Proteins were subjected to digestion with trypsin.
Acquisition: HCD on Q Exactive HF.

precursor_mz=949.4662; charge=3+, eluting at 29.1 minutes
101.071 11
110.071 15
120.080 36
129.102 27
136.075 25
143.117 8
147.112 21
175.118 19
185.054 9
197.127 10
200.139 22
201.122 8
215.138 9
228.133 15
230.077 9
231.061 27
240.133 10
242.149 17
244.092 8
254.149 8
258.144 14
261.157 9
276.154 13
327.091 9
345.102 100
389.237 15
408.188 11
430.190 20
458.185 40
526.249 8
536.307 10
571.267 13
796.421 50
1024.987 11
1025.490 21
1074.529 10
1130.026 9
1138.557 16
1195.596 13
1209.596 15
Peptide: DDNLLQVAM[Oxidation]ELEHIALNDPYFIEK
Chance of being right: 0.99
Not ruled out: nothing close
Modified residues: oxidation on M9
Chemical formula: C127H196N30O42S
Calculated mass: 2845.3844 Da
Mass error: -2.7 ppm
Explained intensity: 83%
Bond coverage: 14 of 23
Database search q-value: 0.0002
Order not shown by the fragments: Q6-V7, A8-I14, N17-D18
Explained peaks:
101.071 11 Q immonium
110.071 15 H immonium
120.080 36 F immonium
129.102 27 y1-H2O
136.075 25 Y immonium
143.117 8 ?
147.112 21 y1
175.118 19 ?
185.054 9 ?
197.127 10 ?
200.139 22 internal NL-CO
201.122 8 ?
215.138 9 ?
228.133 15 internal NL
230.077 9 internal DN
231.061 27 b2
240.133 10 ?
242.149 17 internal LQ
244.092 8 ?
254.149 8 ?
258.144 14 y2-H2O
261.157 9 internal FI
276.154 13 y2
327.091 9 b3-H2O
345.102 100 b3
389.237 15 y3
408.188 11 internal PYF
430.190 20 a4
458.185 40 b4
526.249 8 ?
536.307 10 y4
571.267 13 b5
796.421 50 y6
1024.987 11 y17^2
1025.490 21 y8
1074.529 10 b19^2
1130.026 9 ?
1138.557 16 y9
1195.596 13 ?
1209.596 15 y10